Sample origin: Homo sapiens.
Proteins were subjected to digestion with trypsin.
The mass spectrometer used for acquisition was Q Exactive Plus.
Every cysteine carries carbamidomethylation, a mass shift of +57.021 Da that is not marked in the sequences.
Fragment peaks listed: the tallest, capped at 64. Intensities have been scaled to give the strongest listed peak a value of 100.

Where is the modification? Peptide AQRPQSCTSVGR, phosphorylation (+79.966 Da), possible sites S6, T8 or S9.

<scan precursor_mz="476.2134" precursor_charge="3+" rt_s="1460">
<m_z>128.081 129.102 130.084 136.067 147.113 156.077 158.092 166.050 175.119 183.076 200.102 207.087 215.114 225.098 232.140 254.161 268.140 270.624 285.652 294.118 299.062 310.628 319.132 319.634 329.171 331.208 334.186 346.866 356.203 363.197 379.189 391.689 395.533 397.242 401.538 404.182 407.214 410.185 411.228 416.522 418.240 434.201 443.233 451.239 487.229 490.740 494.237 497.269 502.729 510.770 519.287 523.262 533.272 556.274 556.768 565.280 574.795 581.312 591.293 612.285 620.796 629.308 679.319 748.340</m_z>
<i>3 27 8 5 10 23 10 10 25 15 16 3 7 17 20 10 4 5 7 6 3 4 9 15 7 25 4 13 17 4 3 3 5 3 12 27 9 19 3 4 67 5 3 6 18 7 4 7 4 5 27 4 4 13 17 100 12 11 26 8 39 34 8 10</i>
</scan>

It is S6, and not T8, that fits y5 at 519.287 and y6 at 679.319. Localization to S6 is in line with y4 at 418.240, y5 at 519.287 and y6 at 679.319; localization to S9 is not. The modified site is S6, giving AQRPQS[Phospho]CTSVGR.

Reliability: very strong
Peak labels: y1 +R (175.119), y2 +G (232.140), y3 +V (331.208), y4 +S (418.240), y5 +T (519.287), y6 +C (679.319), b2 +AQ (200.102), b3 +R (356.203), b5 +PQ (581.312), y1-NH3 (158.092), y2-NH3 (215.114), y7-H3PO4 (748.340), y9-H3PO4²⁺ (487.229), y10-H3PO4²⁺ (565.280), y11-H3PO4²⁺ (629.308), b2-NH3 (183.076), internal RP (254.161)